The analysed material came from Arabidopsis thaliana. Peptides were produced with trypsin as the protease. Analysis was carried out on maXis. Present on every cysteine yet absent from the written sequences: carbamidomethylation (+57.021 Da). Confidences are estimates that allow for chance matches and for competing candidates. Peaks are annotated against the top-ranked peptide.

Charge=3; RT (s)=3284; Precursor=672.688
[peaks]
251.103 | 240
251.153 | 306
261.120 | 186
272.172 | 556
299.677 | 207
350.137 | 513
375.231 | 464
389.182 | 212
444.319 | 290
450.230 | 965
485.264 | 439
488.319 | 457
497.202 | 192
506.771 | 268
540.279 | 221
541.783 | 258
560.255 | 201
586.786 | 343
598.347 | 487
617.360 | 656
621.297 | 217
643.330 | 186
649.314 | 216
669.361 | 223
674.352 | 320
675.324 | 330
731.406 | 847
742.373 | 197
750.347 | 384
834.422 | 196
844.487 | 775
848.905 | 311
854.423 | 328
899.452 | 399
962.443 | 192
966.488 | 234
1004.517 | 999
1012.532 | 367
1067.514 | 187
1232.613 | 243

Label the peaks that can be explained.
375.231: y3 +TVR, 488.319: y4 +I, 617.360: y5 +E, 731.406: y6 +N, 844.487: y7 +L, 1004.517: y8 +C, 1232.613: y10 +DL, 251.153: b2 +HL, 485.264: b4 +PH, 598.347: b5 +L, 299.677: b5++, 899.452: b7 +WD, 450.230: b7++, 1012.532: b8 +L, 506.771: b8++, 586.786: b9++ +C, 643.330: b10++ +L

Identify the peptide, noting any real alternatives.
HLPHLWDLCLNEITVR, 99%